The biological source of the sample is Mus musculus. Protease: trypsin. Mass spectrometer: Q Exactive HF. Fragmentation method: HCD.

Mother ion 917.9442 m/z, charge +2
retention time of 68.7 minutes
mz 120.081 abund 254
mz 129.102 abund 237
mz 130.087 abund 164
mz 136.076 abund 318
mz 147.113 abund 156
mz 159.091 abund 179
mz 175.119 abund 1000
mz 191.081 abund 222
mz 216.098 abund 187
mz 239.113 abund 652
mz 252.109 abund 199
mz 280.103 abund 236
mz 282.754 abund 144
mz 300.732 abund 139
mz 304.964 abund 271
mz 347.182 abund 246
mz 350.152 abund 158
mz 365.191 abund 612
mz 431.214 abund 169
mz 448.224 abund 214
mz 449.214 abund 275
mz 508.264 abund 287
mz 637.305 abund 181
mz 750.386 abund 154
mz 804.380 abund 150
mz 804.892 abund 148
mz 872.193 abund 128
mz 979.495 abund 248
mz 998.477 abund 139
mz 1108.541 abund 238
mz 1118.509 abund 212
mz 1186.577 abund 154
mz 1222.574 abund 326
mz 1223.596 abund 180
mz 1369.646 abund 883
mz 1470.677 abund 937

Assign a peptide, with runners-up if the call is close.
* LNHTFNETQIEWFR, probability 99%

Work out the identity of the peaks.
120.081 [imm F]; 159.091 [imm W]; 175.119 [y1]; 239.113 [int HT]; 252.109 [int NH]; 347.182 [b3-H2O]; 365.191 [b3]; 448.224 [b4-H2O]; 449.214 [b4-NH3]; 508.264 [y3]; 637.305 [y4]; 750.386 [y5]; 804.380 [y12²⁺]; 979.495 [y7]; 1108.541 [y8]; 1222.574 [y9]; 1369.646 [y10]

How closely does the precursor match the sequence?
The m/z calculates to 917.9472, so the error is -3.3 ppm.

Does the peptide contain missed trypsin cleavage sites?
The peptide contains none.

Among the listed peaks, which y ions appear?
y1, y3, y4, y5, y7, y8, y9, y10 and y12.

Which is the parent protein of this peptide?
Aconitate hydratase, mitochondrial (Aco2, Q99KI0), residues 754 to 767.